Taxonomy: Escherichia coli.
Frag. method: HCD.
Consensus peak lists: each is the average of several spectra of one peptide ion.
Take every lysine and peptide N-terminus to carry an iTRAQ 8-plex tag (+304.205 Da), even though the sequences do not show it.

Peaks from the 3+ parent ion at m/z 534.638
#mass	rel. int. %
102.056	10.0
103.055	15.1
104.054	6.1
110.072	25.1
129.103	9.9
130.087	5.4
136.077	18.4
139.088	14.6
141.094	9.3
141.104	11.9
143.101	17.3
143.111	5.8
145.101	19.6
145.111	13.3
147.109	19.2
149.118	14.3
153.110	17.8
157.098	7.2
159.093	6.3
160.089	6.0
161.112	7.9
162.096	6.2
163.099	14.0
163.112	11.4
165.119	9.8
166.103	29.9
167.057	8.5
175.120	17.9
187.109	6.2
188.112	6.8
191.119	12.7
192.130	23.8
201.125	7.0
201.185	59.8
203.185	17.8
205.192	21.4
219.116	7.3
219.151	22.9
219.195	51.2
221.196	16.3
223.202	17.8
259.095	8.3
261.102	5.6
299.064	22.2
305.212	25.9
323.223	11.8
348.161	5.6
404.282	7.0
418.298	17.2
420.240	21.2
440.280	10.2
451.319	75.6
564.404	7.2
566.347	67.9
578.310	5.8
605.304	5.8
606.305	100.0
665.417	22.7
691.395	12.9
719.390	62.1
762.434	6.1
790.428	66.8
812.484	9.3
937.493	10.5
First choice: DDALAFVDK
Posterior probability: 0.99
PTMs: only the fixed ones
Molecular formula: C58[13C]14H116N16[15N]2O22
Cleavages seen: 7 of 8
Protein match: Orotidine 5'-phosphate decarboxylase (pyrF, P08244)
Position in protein: 27-35
Species: Escherichia coli
Order not shown by the fragments: D2-A3
Matched peaks: 305.212 tag ion, 420.240 b1, 451.319 y1, 566.347 y2, 578.310 a3, 606.305 b3, 665.417 y3, 691.395 a4, 719.390 b4, 762.434 a5, 790.428 b5, 812.484 y4, 937.493 b6